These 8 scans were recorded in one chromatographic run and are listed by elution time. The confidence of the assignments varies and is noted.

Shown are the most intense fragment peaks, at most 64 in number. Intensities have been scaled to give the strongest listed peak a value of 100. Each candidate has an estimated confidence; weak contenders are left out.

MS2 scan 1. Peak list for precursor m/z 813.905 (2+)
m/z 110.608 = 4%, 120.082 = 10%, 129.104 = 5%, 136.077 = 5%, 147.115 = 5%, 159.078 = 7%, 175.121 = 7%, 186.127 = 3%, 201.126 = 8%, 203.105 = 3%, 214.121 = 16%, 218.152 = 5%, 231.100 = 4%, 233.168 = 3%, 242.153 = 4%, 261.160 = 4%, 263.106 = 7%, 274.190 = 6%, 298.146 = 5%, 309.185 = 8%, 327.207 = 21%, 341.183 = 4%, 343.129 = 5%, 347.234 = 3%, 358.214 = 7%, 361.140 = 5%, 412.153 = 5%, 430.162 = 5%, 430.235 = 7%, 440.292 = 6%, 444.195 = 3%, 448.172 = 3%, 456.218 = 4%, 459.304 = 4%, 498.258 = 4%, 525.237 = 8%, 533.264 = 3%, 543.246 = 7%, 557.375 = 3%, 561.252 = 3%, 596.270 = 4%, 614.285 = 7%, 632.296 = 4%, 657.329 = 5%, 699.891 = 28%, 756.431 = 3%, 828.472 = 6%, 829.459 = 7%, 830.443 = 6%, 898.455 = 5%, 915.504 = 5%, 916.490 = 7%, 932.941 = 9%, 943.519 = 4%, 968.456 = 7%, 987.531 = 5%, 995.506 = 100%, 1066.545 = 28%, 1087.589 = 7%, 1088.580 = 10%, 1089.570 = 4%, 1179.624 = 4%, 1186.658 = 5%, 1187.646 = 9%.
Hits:
1. SASDSLAPGGFYAEVR (0.99)
Elemental formula: C71H107N19O25
Calculated monoisotopic mass: 1625.7686 Da
Bond coverage: 8 of 15
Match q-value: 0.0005
Residues the ladder does not order: S1-A2, S3-D4, G9-E14
Identified fragments:
m/z 110.608 = 4% unknown, 120.082 = 10% immonium F, 129.104 = 5% unknown, 136.077 = 5% immonium Y, 147.115 = 5% unknown, 159.078 = 7% b2+, 175.121 = 7% y1+, 186.127 = 3% unknown, 201.126 = 8% internal SL, 203.105 = 3% unknown, 214.121 = 16% unknown, 218.152 = 5% unknown, 231.100 = 4% unknown, 233.168 = 3% unknown, 242.153 = 4% unknown, 261.160 = 4% unknown, 263.106 = 7% unknown, 274.190 = 6% y2+, 298.146 = 5% unknown, 309.185 = 8% unknown, 327.207 = 21% unknown, 341.183 = 4% unknown, 343.129 = 5% b4-H2O+, 347.234 = 3% unknown, 358.214 = 7% unknown, 361.140 = 5% b4+, 412.153 = 5% unknown, 430.162 = 5% b5-H2O+, 430.235 = 7% unknown, 440.292 = 6% unknown, 444.195 = 3% unknown, 448.172 = 3% b5+, 456.218 = 4% unknown, 459.304 = 4% unknown, 498.258 = 4% y9++, 525.237 = 8% unknown, 533.264 = 3% a6+, 543.246 = 7% b6-H2O+, 557.375 = 3% unknown, 561.252 = 3% b6+, 596.270 = 4% unknown, 614.285 = 7% b7-H2O+, 632.296 = 4% b7+, 657.329 = 5% unknown, 699.891 = 28% unknown, 756.431 = 3% unknown, 828.472 = 6% unknown, 829.459 = 7% unknown, 830.443 = 6% unknown, 898.455 = 5% y8+, 915.504 = 5% unknown, 916.490 = 7% unknown, 932.941 = 9% unknown, 943.519 = 4% unknown, 968.456 = 7% unknown, 987.531 = 5% unknown, 995.506 = 100% y9+, 1066.545 = 28% y10+, 1087.589 = 7% unknown, 1088.580 = 10% unknown, 1089.570 = 4% unknown, 1179.624 = 4% y11+, 1186.658 = 5% unknown, 1187.646 = 9% unknown.

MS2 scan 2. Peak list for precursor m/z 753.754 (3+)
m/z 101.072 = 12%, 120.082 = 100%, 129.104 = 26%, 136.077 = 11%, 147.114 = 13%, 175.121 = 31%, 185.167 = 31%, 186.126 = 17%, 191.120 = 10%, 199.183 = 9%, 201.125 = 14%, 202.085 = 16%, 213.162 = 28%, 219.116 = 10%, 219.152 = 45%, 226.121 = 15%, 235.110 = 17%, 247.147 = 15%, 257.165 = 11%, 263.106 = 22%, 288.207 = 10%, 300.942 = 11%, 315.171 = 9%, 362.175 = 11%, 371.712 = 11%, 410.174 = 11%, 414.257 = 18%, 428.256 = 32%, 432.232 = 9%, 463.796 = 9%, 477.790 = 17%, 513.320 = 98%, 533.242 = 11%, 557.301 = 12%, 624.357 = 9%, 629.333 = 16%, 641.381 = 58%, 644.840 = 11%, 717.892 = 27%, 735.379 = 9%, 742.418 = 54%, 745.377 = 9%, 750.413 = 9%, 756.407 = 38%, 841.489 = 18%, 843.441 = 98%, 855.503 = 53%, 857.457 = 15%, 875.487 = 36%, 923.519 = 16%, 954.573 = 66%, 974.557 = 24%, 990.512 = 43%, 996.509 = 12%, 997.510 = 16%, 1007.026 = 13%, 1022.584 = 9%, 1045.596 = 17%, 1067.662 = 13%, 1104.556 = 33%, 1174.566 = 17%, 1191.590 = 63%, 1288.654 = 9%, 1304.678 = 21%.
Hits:
1. IGKDSQLLVISNFSDQPQIR isolated at M+1 (0.99)
Elemental formula: C99H164N28O32
Calculated monoisotopic mass: 2257.2066 Da
Bond coverage: 13 of 19
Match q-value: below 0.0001
Residues the ladder does not order: I1-Q6, P17-Q18
Identified fragments:
m/z 101.072 = 12% immonium Q, 120.082 = 100% immonium F, 129.104 = 26% unknown, 136.077 = 11% unknown, 147.114 = 13% unknown, 175.121 = 31% y1+, 185.167 = 31% internal LV-CO, 186.126 = 17% internal GK, 191.120 = 10% unknown, 199.183 = 9% unknown, 201.125 = 14% internal IS, 202.085 = 16% internal SN, 213.162 = 28% internal LV, 219.116 = 10% unknown, 219.152 = 45% unknown, 226.121 = 15% internal QP, 235.110 = 17% internal FS, 247.147 = 15% unknown, 257.165 = 11% y4++, 263.106 = 22% unknown, 288.207 = 10% y2+, 300.942 = 11% unknown, 315.171 = 9% b6++, 362.175 = 11% unknown, 371.712 = 11% b7++, 410.174 = 11% unknown, 414.257 = 18% unknown, 428.256 = 32% b8++, 432.232 = 9% unknown, 463.796 = 9% unknown, 477.790 = 17% b9++, 513.320 = 98% y4+, 533.242 = 11% unknown, 557.301 = 12% unknown, 624.357 = 9% y5-NH3+, 629.333 = 16% b6+, 641.381 = 58% y5+, 644.840 = 11% unknown, 717.892 = 27% unknown, 735.379 = 9% unknown, 742.418 = 54% b7+, 745.377 = 9% unknown, 750.413 = 9% y13-NH3++, 756.407 = 38% y6+, 841.489 = 18% unknown, 843.441 = 98% y7+, 855.503 = 53% b8+, 857.457 = 15% unknown, 875.487 = 36% unknown, 923.519 = 16% unknown, 954.573 = 66% b9+, 974.557 = 24% unknown, 990.512 = 43% y8+, 996.509 = 12% unknown, 997.510 = 16% unknown, 1007.026 = 13% unknown, 1022.584 = 9% unknown, 1045.596 = 17% unknown, 1067.662 = 13% b10+, 1104.556 = 33% y9+, 1174.566 = 17% y10-NH3+, 1191.590 = 63% y10+, 1288.654 = 9% unknown, 1304.678 = 21% y11+.

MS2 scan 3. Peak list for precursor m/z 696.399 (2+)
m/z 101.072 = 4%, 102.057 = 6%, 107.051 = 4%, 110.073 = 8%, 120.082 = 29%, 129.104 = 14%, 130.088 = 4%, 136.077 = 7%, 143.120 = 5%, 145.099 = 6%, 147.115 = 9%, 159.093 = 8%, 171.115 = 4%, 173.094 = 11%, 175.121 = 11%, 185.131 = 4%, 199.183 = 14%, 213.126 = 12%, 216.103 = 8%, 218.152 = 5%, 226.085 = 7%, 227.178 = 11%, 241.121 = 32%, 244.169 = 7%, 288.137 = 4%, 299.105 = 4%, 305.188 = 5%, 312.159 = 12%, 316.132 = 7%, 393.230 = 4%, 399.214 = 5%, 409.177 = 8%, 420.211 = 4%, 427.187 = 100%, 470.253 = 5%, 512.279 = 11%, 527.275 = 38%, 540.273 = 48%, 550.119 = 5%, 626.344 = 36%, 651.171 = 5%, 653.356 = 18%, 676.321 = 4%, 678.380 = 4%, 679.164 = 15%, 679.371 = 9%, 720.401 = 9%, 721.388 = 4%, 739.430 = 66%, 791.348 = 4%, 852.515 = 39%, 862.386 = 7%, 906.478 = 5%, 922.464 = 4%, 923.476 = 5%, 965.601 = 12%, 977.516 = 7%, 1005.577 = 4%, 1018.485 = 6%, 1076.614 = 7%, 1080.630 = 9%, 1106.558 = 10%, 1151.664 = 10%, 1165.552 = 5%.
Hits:
1. (+26)-VDADLIIVGAHSR (0.90)
Calculated monoisotopic mass: 1390.7569 Da
Bond coverage: 10 of 12
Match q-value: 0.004
Residues the ladder does not order: V1-D2, H11-S12
Identified fragments:
m/z 101.072 = 4% unknown, 102.057 = 6% unknown, 107.051 = 4% unknown, 110.073 = 8% immonium H, 120.082 = 29% unknown, 129.104 = 14% unknown, 130.088 = 4% unknown, 136.077 = 7% unknown, 143.120 = 5% unknown, 145.099 = 6% unknown, 147.115 = 9% unknown, 159.093 = 8% unknown, 171.115 = 4% unknown, 173.094 = 11% unknown, 175.121 = 11% y1+, 185.131 = 4% unknown, 199.183 = 14% internal LI-CO, 213.126 = 12% a2+, 216.103 = 8% unknown, 218.152 = 5% unknown, 226.085 = 7% unknown, 227.178 = 11% internal LI, 241.121 = 32% b2+, 244.169 = 7% unknown, 288.137 = 4% unknown, 299.105 = 4% unknown, 305.188 = 5% unknown, 312.159 = 12% b3+, 316.132 = 7% unknown, 393.230 = 4% unknown, 399.214 = 5% y3+, 409.177 = 8% b4-H2O+, 420.211 = 4% unknown, 427.187 = 100% b4+, 470.253 = 5% y4+, 512.279 = 11% a5+, 527.275 = 38% y5+, 540.273 = 48% b5+, 550.119 = 5% unknown, 626.344 = 36% y6+, 651.171 = 5% unknown, 653.356 = 18% b6+, 676.321 = 4% unknown, 678.380 = 4% unknown, 679.164 = 15% unknown, 679.371 = 9% unknown, 720.401 = 9% unknown, 721.388 = 4% unknown, 739.430 = 66% y7+, 791.348 = 4% unknown, 852.515 = 39% y8+, 862.386 = 7% unknown, 906.478 = 5% unknown, 922.464 = 4% unknown, 923.476 = 5% unknown, 965.601 = 12% y9+, 977.516 = 7% unknown, 1005.577 = 4% unknown, 1018.485 = 6% unknown, 1076.614 = 7% unknown, 1080.630 = 9% y10+, 1106.558 = 10% unknown, 1151.664 = 10% y11+, 1165.552 = 5% unknown.

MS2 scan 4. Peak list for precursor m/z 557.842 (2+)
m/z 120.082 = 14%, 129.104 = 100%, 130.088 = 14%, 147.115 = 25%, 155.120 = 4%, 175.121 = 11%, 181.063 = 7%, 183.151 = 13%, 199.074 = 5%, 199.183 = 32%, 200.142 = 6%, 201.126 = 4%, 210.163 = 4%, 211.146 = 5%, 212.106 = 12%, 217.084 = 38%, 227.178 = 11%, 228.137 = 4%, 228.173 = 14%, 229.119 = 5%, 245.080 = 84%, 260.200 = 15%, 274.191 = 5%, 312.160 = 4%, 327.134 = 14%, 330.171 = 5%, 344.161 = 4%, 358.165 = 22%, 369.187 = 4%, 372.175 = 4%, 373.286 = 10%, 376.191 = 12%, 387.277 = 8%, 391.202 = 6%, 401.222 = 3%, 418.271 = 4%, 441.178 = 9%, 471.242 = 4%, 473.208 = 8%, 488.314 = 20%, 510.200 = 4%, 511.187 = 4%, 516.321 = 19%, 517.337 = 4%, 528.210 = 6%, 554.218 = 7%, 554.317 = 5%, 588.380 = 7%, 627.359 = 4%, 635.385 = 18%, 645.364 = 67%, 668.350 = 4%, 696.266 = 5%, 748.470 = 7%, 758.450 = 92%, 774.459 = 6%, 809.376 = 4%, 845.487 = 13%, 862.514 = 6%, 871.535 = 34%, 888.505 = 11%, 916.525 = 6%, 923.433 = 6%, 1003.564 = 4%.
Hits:
1. ILNWAVLASK (0.90)
Elemental formula: C53H87N13O13
Calculated monoisotopic mass: 1113.6546 Da
Bond coverage: 6 of 9
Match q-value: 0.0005
Residues the ladder does not order: L7-S9
Identified fragments:
m/z 120.082 = 14% unknown, 129.104 = 100% y1-H2O+, 130.088 = 14% y1-NH3+, 147.115 = 25% y1+, 155.120 = 4% unknown, 175.121 = 11% unknown, 181.063 = 7% unknown, 183.151 = 13% unknown, 199.074 = 5% unknown, 199.183 = 32% a2+, 200.142 = 6% unknown, 201.126 = 4% unknown, 210.163 = 4% unknown, 211.146 = 5% unknown, 212.106 = 12% unknown, 217.084 = 38% unknown, 227.178 = 11% b2+, 228.137 = 4% unknown, 228.173 = 14% unknown, 229.119 = 5% unknown, 245.080 = 84% unknown, 260.200 = 15% unknown, 274.191 = 5% unknown, 312.160 = 4% unknown, 327.134 = 14% unknown, 330.171 = 5% unknown, 344.161 = 4% unknown, 358.165 = 22% unknown, 369.187 = 4% unknown, 372.175 = 4% unknown, 373.286 = 10% unknown, 376.191 = 12% unknown, 387.277 = 8% unknown, 391.202 = 6% unknown, 401.222 = 3% unknown, 418.271 = 4% y4+, 441.178 = 9% unknown, 471.242 = 4% unknown, 473.208 = 8% unknown, 488.314 = 20% unknown, 510.200 = 4% unknown, 511.187 = 4% unknown, 516.321 = 19% unknown, 517.337 = 4% y5+, 528.210 = 6% unknown, 554.218 = 7% unknown, 554.317 = 5% unknown, 588.380 = 7% y6+, 627.359 = 4% unknown, 635.385 = 18% unknown, 645.364 = 67% unknown, 668.350 = 4% unknown, 696.266 = 5% unknown, 748.470 = 7% unknown, 758.450 = 92% unknown, 774.459 = 6% y7+, 809.376 = 4% unknown, 845.487 = 13% unknown, 862.514 = 6% unknown, 871.535 = 34% unknown, 888.505 = 11% y8+, 916.525 = 6% unknown, 923.433 = 6% unknown, 1003.564 = 4% unknown.

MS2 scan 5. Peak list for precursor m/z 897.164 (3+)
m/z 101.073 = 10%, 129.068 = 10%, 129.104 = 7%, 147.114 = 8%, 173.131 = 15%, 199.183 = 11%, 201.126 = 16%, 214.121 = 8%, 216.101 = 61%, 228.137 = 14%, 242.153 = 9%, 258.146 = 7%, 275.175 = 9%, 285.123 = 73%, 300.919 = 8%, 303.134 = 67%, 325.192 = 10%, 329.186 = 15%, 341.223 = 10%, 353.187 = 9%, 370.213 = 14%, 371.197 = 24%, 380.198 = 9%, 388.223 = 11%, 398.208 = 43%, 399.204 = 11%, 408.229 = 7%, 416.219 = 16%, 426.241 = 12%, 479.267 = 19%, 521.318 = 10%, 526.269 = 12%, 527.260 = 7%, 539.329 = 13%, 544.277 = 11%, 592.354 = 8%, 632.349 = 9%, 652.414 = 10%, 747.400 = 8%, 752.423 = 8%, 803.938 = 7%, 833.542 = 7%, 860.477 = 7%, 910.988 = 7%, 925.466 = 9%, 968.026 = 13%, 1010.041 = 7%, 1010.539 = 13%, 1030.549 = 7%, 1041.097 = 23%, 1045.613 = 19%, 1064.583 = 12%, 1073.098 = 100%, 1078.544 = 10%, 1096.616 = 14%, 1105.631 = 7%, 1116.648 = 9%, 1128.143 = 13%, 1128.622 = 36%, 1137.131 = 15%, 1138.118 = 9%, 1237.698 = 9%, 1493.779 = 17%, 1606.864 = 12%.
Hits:
1. TNSIQPLNTIITEM(ox)APDKLLGFQK isolated at M+1 (0.99)
Elemental formula: C119H198N30O38S
Calculated monoisotopic mass: 2687.4204 Da
Bond coverage: 16 of 23
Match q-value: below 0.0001
Residues the ladder does not order: T1-N2, P6-L7, N8-T9, T12-E13, P16-D17, K18-L19, G21-F22
Identified fragments:
m/z 101.073 = 10% immonium Q, 129.068 = 10% unknown, 129.104 = 7% y1-H2O+, 147.114 = 8% y1+, 173.131 = 15% internal SI-CO, 199.183 = 11% unknown, 201.126 = 16% internal SI, 214.121 = 8% unknown, 216.101 = 61% b2+, 228.137 = 14% internal LN, 242.153 = 9% internal IQ, 258.146 = 7% y2-NH3+, 275.175 = 9% y2+, 285.123 = 73% b3-H2O+, 300.919 = 8% unknown, 303.134 = 67% b3+, 325.192 = 10% internal PLN, 329.186 = 15% internal SIQ, 341.223 = 10% unknown, 353.187 = 9% unknown, 370.213 = 14% unknown, 371.197 = 24% unknown, 380.198 = 9% unknown, 388.223 = 11% a4+, 398.208 = 43% b4-H2O+, 399.204 = 11% unknown, 408.229 = 7% unknown, 416.219 = 16% b4+, 426.241 = 12% internal SIQP, 479.267 = 19% y4+, 521.318 = 10% unknown, 526.269 = 12% b5-H2O+, 527.260 = 7% b5-NH3+, 539.329 = 13% internal PLNTI, 544.277 = 11% b5+, 592.354 = 8% y5+, 632.349 = 9% y11++, 652.414 = 10% internal PLNTII, 747.400 = 8% y13++, 752.423 = 8% unknown, 803.938 = 7% y14++, 833.542 = 7% y7+, 860.477 = 7% y15++, 910.988 = 7% unknown, 925.466 = 9% unknown, 968.026 = 13% y17++, 1010.041 = 7% unknown, 1010.539 = 13% unknown, 1030.549 = 7% unknown, 1041.097 = 23% y19-CH4SO++, 1045.613 = 19% y9+, 1064.583 = 12% b10-H2O+, 1073.098 = 100% y19++, 1078.544 = 10% unknown, 1096.616 = 14% unknown, 1105.631 = 7% unknown, 1116.648 = 9% y10+, 1128.143 = 13% unknown, 1128.622 = 36% y20-NH3++, 1137.131 = 15% y20++, 1138.118 = 9% unknown, 1237.698 = 9% unknown, 1493.779 = 17% y13+, 1606.864 = 12% y14+.

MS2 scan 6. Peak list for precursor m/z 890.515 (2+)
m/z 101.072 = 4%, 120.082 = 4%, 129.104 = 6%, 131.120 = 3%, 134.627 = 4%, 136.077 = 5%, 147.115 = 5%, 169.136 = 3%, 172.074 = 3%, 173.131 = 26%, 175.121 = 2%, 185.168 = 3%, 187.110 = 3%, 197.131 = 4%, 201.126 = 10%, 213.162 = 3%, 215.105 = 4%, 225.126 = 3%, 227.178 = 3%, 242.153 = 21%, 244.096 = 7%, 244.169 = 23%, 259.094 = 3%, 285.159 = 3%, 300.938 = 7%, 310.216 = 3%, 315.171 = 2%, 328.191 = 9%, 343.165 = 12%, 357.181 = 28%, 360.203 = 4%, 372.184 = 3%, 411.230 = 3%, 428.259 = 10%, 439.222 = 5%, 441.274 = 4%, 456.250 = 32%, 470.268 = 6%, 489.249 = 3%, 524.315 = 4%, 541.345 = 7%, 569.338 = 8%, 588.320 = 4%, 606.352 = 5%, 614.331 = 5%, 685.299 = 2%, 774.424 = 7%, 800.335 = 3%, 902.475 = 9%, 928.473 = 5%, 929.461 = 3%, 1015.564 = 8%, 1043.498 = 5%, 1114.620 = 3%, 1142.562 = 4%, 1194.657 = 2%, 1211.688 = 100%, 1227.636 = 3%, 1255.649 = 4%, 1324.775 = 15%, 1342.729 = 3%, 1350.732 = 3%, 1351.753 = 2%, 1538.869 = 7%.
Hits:
1. IQDVLPVLQSVVEQGR (0.99)
Elemental formula: C78H134N22O25
Calculated monoisotopic mass: 1778.9890 Da
Bond coverage: 11 of 15
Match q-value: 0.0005
Residues the ladder does not order: I1-Q2, P6-V7, S10-V11, Q14-G15
Identified fragments:
m/z 101.072 = 4% immonium Q, 120.082 = 4% unknown, 129.104 = 6% unknown, 131.120 = 3% unknown, 134.627 = 4% unknown, 136.077 = 5% unknown, 147.115 = 5% unknown, 169.136 = 3% internal PV-CO, 172.074 = 3% unknown, 173.131 = 26% unknown, 175.121 = 2% y1+, 185.168 = 3% internal VL-CO, 187.110 = 3% internal SV, 197.131 = 4% internal PV, 201.126 = 10% unknown, 213.162 = 3% internal VL, 215.105 = 4% internal DV, 225.126 = 3% b2-NH3+, 227.178 = 3% unknown, 242.153 = 21% b2+, 244.096 = 7% internal QD, 244.169 = 23% unknown, 259.094 = 3% unknown, 285.159 = 3% unknown, 300.938 = 7% unknown, 310.216 = 3% internal VLP, 315.171 = 2% internal QSV, 328.191 = 9% internal DVL, 343.165 = 12% internal QDV, 357.181 = 28% b3+, 360.203 = 4% y3+, 372.184 = 3% unknown, 411.230 = 3% unknown, 428.259 = 10% unknown, 439.222 = 5% b4-NH3+, 441.274 = 4% unknown, 456.250 = 32% b4+, 470.268 = 6% unknown, 489.249 = 3% y4+, 524.315 = 4% unknown, 541.345 = 7% unknown, 569.338 = 8% b5+, 588.320 = 4% y5+, 606.352 = 5% y11++, 614.331 = 5% unknown, 685.299 = 2% unknown, 774.424 = 7% y7+, 800.335 = 3% unknown, 902.475 = 9% y8+, 928.473 = 5% unknown, 929.461 = 3% unknown, 1015.564 = 8% y9+, 1043.498 = 5% unknown, 1114.620 = 3% unknown, 1142.562 = 4% unknown, 1194.657 = 2% y11-NH3+, 1211.688 = 100% y11+, 1227.636 = 3% unknown, 1255.649 = 4% unknown, 1324.775 = 15% y12+, 1342.729 = 3% unknown, 1350.732 = 3% unknown, 1351.753 = 2% unknown, 1538.869 = 7% y14+.

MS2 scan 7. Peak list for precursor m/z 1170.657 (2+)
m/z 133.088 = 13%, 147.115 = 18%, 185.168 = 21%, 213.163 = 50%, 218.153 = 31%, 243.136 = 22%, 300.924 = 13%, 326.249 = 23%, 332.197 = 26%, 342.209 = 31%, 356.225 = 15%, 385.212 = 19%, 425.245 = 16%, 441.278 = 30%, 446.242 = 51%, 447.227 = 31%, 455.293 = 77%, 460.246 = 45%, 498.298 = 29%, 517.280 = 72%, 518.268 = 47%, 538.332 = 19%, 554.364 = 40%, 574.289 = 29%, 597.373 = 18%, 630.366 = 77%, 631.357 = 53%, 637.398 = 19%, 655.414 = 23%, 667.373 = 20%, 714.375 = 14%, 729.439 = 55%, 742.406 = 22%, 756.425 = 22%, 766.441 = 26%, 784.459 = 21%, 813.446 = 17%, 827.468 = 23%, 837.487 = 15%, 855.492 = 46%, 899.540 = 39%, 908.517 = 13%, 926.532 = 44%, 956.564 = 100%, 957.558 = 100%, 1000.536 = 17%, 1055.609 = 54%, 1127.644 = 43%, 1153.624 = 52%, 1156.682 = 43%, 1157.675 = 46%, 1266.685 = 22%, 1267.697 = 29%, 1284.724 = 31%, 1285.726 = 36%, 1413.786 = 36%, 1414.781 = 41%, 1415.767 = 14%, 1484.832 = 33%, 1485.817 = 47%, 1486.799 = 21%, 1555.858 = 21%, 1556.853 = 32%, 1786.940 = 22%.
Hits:
1. VIIEVTEAAEQ(deam)TVGGIVLANNAK (0.50)
2. VIIEVTEAAEQTVGGIVLANNAK isolated at M+1 (0.45)
Either deamidation, or the instrument picked a heavier isotope.
Identified fragments (first sequence):
m/z 133.088 = 13% unknown, 147.115 = 18% y1+, 185.168 = 21% a2+, 213.163 = 50% b2+, 218.153 = 31% y2+, 243.136 = 22% internal IE, 300.924 = 13% unknown, 326.249 = 23% b3+, 332.197 = 26% y3+, 342.209 = 31% internal IEV, 356.225 = 15% internal IIE, 385.212 = 19% unknown, 425.245 = 16% unknown, 441.278 = 30% unknown, 446.242 = 51% y4+, 447.227 = 31% unknown, 455.293 = 77% b4+, 460.246 = 45% unknown, 498.298 = 29% unknown, 517.280 = 72% y5+, 518.268 = 47% unknown, 538.332 = 19% unknown, 554.364 = 40% b5+, 574.289 = 29% unknown, 597.373 = 18% unknown, 630.366 = 77% y6+, 631.357 = 53% unknown, 637.398 = 19% b6-H2O+, 655.414 = 23% b6+, 667.373 = 20% unknown, 714.375 = 14% unknown, 729.439 = 55% y7+, 742.406 = 22% unknown, 756.425 = 22% unknown, 766.441 = 26% b7-H2O+, 784.459 = 21% b7+, 813.446 = 17% unknown, 827.468 = 23% unknown, 837.487 = 15% b8-H2O+, 855.492 = 46% b8+, 899.540 = 39% y9+, 908.517 = 13% b9-H2O+, 926.532 = 44% b9+, 956.564 = 100% y10+, 957.558 = 100% unknown, 1000.536 = 17% unknown, 1055.609 = 54% unknown, 1127.644 = 43% unknown, 1153.624 = 52% unknown, 1156.682 = 43% y12+, 1157.675 = 46% y12+ 13C, 1266.685 = 22% unknown, 1267.697 = 29% unknown, 1284.724 = 31% unknown, 1285.726 = 36% y13+, 1413.786 = 36% unknown, 1414.781 = 41% y14+, 1415.767 = 14% unknown, 1484.832 = 33% unknown, 1485.817 = 47% y15+, 1486.799 = 21% unknown, 1555.858 = 21% unknown, 1556.853 = 32% y16+, 1786.940 = 22% y18+.

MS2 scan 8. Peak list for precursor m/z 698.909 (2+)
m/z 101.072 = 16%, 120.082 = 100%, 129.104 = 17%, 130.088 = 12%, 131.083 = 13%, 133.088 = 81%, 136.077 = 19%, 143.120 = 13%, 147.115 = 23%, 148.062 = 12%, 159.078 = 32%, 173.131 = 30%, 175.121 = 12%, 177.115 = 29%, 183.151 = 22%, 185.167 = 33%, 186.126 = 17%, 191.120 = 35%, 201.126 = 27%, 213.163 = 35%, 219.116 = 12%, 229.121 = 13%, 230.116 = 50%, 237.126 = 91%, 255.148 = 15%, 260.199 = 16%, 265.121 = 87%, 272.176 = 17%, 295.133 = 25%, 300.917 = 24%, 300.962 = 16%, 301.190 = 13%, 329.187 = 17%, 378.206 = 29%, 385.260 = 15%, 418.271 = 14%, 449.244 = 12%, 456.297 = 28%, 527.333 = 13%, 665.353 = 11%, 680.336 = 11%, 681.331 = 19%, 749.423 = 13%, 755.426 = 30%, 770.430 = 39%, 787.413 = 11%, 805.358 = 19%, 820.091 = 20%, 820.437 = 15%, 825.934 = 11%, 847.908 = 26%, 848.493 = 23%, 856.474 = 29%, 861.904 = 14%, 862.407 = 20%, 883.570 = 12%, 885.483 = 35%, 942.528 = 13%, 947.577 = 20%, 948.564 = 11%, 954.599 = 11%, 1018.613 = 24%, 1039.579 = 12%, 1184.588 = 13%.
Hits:
1. TYLAVVM(ox)AIASLK isolated at M+1 (0.90)
2. TYLAVVM(ox)AISALK isolated at M+1 (0.10)
Different peptides fit this precursor.
Elemental formula: C64H110N14O18S
Calculated monoisotopic mass: 1394.7843 Da
Bond coverage: 8 of 12
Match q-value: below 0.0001
Residues the ladder does not order: T1-Y2, M7-I9, A10-S11
Identified fragments (first sequence):
m/z 101.072 = 16% unknown, 120.082 = 100% unknown, 129.104 = 17% y1-H2O+, 130.088 = 12% y1-NH3+, 131.083 = 13% unknown, 133.088 = 81% unknown, 136.077 = 19% immonium Y, 143.120 = 13% unknown, 147.115 = 23% y1+, 148.062 = 12% unknown, 159.078 = 32% unknown, 173.131 = 30% unknown, 175.121 = 12% unknown, 177.115 = 29% unknown, 183.151 = 22% unknown, 185.167 = 33% unknown, 186.126 = 17% unknown, 191.120 = 35% unknown, 201.126 = 27% unknown, 213.163 = 35% unknown, 219.116 = 12% unknown, 229.121 = 13% unknown, 230.116 = 50% unknown, 237.126 = 91% a2+, 255.148 = 15% unknown, 260.199 = 16% y2+, 265.121 = 87% b2+, 272.176 = 17% unknown, 295.133 = 25% unknown, 300.917 = 24% unknown, 300.962 = 16% unknown, 301.190 = 13% unknown, 329.187 = 17% unknown, 378.206 = 29% b3+, 385.260 = 15% unknown, 418.271 = 14% y4+, 449.244 = 12% b4+, 456.297 = 28% unknown, 527.333 = 13% unknown, 665.353 = 11% unknown, 680.336 = 11% unknown, 681.331 = 19% unknown, 749.423 = 13% y7+, 755.426 = 30% unknown, 770.430 = 39% unknown, 787.413 = 11% unknown, 805.358 = 19% unknown, 820.091 = 20% unknown, 820.437 = 15% unknown, 825.934 = 11% unknown, 847.908 = 26% unknown, 848.493 = 23% y8+, 856.474 = 29% unknown, 861.904 = 14% unknown, 862.407 = 20% unknown, 883.570 = 12% y9-CH4SO+, 885.483 = 35% unknown, 942.528 = 13% unknown, 947.577 = 20% y9+, 948.564 = 11% unknown, 954.599 = 11% unknown, 1018.613 = 24% y10+, 1039.579 = 12% unknown, 1184.588 = 13% unknown.

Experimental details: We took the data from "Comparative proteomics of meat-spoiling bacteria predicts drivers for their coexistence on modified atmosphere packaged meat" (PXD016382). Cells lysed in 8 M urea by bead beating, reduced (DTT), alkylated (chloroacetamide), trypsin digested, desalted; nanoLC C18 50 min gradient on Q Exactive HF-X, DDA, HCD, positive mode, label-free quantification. Sample details: material: bacterial cells; medium: meat simulation medium; time: exponential growth phase. Digestion was done with trypsin. Acquired on Q Exactive HF-X with HCD.